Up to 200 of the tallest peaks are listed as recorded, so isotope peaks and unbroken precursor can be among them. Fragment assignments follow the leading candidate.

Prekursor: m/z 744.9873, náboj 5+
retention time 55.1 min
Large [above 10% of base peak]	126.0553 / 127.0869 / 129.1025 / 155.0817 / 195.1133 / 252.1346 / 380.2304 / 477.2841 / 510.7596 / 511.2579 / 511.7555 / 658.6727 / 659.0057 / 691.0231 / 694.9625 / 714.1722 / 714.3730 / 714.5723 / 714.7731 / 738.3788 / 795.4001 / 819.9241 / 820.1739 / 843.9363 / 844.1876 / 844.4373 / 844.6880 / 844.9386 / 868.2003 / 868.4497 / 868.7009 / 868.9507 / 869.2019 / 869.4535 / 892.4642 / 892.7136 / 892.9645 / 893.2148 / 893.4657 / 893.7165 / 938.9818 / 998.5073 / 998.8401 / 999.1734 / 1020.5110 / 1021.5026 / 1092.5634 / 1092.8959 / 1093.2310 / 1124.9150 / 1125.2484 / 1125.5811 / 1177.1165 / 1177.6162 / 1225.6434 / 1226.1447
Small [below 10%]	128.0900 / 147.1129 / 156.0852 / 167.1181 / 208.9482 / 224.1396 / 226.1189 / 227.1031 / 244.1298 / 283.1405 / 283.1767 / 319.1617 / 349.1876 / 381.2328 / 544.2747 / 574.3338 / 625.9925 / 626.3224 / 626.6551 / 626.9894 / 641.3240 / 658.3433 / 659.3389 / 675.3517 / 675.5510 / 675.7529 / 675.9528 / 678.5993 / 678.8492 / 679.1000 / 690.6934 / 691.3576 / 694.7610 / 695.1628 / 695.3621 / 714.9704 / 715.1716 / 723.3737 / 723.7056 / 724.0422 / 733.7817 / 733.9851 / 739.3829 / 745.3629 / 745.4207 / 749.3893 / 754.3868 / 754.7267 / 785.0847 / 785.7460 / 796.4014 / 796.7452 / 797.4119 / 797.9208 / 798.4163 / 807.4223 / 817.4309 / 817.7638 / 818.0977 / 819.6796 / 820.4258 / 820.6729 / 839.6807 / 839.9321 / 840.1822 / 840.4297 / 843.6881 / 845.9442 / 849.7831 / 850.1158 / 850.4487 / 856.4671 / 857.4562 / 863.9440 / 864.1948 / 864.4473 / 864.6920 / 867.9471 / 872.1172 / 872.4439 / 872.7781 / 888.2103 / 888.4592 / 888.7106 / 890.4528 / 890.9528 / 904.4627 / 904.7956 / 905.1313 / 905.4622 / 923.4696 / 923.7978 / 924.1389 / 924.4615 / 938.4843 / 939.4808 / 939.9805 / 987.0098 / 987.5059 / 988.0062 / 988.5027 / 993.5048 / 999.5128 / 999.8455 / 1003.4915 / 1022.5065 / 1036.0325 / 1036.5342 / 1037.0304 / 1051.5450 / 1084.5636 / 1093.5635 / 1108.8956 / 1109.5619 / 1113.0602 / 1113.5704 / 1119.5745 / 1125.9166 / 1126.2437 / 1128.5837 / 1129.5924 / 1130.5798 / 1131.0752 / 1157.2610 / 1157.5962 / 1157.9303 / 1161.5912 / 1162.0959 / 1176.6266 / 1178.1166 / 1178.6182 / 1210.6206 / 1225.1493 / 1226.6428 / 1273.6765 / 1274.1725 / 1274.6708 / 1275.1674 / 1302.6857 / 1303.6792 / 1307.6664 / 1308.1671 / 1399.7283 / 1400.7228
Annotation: a2 127.0869; a2 M+1 128.0900; y1-H2O 129.1025; y1 147.1129; b2 155.0817; b2 M+1 156.0852; a3 224.1396; y2-H2O 244.1298; b3 252.1346; internal PQG 283.1405; internal PGK 283.1767; y3 319.1617; b4 349.1876; internal PPGK 380.2304; internal PPGK M+1 381.2328; internal PPPGK 477.2841; y10++ 510.7596; y10++ M+1 511.2579; y10++ M+2 511.7555; y5 544.2747; internal PPPPGK 574.3338; y19+++ 626.3224; y19+++ M+1 626.6551; y19+++ M+2 626.9894; y6 641.3240; b14-NH3++ 658.3433; b21+++ 691.0231; b21+++ M+1 691.3576; y35^5 694.7610; y35^5 M+1 694.9625; y35^5 M+2 695.1628; y35^5 M+3 695.3621; y36^5 714.1722; y36^5 M+1 714.3730; y36^5 M+2 714.5723; y36^5 M+3 714.7731; y7 738.3788; y7 M+1 739.3829; y23+++ 754.3868; y23+++ M+1 754.7267; y8 795.4001; y8 M+1 796.4014; y8 M+2 797.4119; y8 M+3 798.4163; y17-NH3++ 817.4309; y26+++ 872.1172; y26+++ M+1 872.4439; y26+++ M+2 872.7781; y18++ 890.4528; y18++ M+1 890.9528; y27+++ 904.4627; y27+++ M+1 904.7956; y27+++ M+2 905.1313; y27+++ M+3 905.4622; y9 923.4696; y19++ 938.9818; y19++ M+1 939.4808; y19++ M+2 939.9805; y30+++ 998.5073; y30+++ M+1 998.8401; y30+++ M+2 999.1734; y30+++ M+3 999.5128; y10-NH3 1003.4915; y10 1020.5110; b21++ 1036.0325; b21++ M+1 1036.5342; b21++ M+2 1037.0304; y33+++ 1092.5634; y33+++ M+1 1092.8959; y33+++ M+2 1093.2310; y33+++ M+3 1093.5635; b23++ 1113.0602; b23++ M+1 1113.5704; y34+++ 1124.9150; y34+++ M+1 1125.2484; y34+++ M+2 1125.5811; y34+++ M+3 1125.9166; y23++ 1131.0752; y35+++ 1157.2610; y35+++ M+1 1157.5962; y35+++ M+2 1157.9303; b24++ 1161.5912; b24++ M+1 1162.0959; y13 1302.6857; y13 M+1 1303.6792; y26++ 1307.6664; y26++ M+1 1308.1671; y14 1399.7283; y14 M+1 1400.7228
Suggested sequence: GPPPPPGKPQGPPQQGGNRPQ[Deamidated]GPPPPGKPQGPPPQGDK [likely, 65%]; GPPPPPGKPQGPPQQGGN[Deamidated]RPQGPPPPGKPQGPPPQGDK [unlikely, 25%]
Protein match: Basic salivary proline-rich protein 1 (PRB1, P04280); Protein positions: 232-269; Precursor neutral mass: 3719.900 Da

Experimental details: This one is from Homo sapiens. Sample details: material: stimulated saliva; extract: LysC and trypsin digest; method: nano-LC C18 reversed phase, Q Exactive HF, top12 DDA HCD. Fragmentation: HCD.